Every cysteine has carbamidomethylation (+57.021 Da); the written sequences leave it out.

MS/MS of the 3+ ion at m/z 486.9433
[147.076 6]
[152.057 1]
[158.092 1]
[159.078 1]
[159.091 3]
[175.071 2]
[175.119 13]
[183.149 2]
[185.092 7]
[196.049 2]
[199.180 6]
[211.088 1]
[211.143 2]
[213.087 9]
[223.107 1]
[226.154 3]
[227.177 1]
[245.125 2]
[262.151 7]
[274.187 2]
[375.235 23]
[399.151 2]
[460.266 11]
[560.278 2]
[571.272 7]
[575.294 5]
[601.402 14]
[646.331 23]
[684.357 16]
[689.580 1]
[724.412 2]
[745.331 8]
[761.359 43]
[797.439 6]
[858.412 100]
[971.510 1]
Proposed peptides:
- SSPKTDELIILSR (very strong)
Modifications: none
Elemental formula: C63H111N17O22
Calculated mass: 1457.8090 Da
Mass error: -0.6 ppm
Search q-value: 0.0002
Residues the ladder does not order: P3-E7
Marked peaks: 175.119 = y1, 262.151 = y2, 375.235 = y3, 601.402 = y5, 175.071 = b2, 745.331 = b7, 858.412 = b8, 971.510 = b9, 158.092 = y1-NH3, 245.125 = y2-NH3, 147.076 = a2, 185.092 = int(SP), 199.180 = int(LI-CO), 226.154 = int(PK), 227.177 = int(LI), 571.272 = int(PKTDE), 684.357 = int(PKTDEL)

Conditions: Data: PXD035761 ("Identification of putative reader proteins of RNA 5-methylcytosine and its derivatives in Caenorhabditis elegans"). Species sampled: Caenorhabditis elegans. Sample details: material: whole worm lysate, RNA bait pulldown; time: gravid adult; medium: NGM plates with E. coli HB101. Cleaved with trypsin. Instrument of acquisition: Q Exactive. Fragment peaks have been charge-reduced to 1+ wherever their charge could be determined.